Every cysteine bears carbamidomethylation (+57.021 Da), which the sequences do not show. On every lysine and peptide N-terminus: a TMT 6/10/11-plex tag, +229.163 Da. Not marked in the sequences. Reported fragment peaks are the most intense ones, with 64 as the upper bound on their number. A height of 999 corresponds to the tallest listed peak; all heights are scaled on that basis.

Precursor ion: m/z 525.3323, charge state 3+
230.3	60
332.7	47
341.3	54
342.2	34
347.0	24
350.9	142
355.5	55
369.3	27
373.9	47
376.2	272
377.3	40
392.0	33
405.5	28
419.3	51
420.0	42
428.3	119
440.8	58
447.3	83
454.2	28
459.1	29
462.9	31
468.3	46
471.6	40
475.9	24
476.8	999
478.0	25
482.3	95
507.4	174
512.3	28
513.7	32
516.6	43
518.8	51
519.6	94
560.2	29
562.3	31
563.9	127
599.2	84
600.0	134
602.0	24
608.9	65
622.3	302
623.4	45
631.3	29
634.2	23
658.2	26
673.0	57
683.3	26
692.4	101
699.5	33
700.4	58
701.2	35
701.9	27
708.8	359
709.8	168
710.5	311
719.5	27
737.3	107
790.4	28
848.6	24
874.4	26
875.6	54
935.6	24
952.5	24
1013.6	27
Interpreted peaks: 376.2 (y1); 622.3 (y3); 737.3 (y4); 369.3 (y4++); 419.3 (b5++); 952.5 (b6); 476.8 (b6++); 600.0 (b8++); 482.3 (b2-NH3); 692.4 (b4-NH3); 519.6 (precursor-H2O+++); 377.3 (y1 13C); 623.4 (y3 13C)
Putative peptide: RLPIQDVFK
Match confidence: 0.90
Modifications: only the fixed ones
Monoisotopic mass: 1572.9757 Da
Precursor error: -0.4 ppm
Cleavages seen: 3 of 8
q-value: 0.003
Termini: one end was not made by the enzyme

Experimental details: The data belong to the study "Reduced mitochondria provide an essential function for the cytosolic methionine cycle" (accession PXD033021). The specimen is from Paratrimastix pyriformis. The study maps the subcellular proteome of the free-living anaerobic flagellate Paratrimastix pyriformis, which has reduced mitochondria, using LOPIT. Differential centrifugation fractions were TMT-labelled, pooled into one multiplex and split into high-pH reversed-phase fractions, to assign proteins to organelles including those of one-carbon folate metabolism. The sample: material: cells; tmt channels: differential centrifugation subcellular fractions (LOPIT). Protease used: trypsin. Spectra from Orbitrap Fusion, fragmentation method CID. Fragment m/z values are accurate only to about 0.5.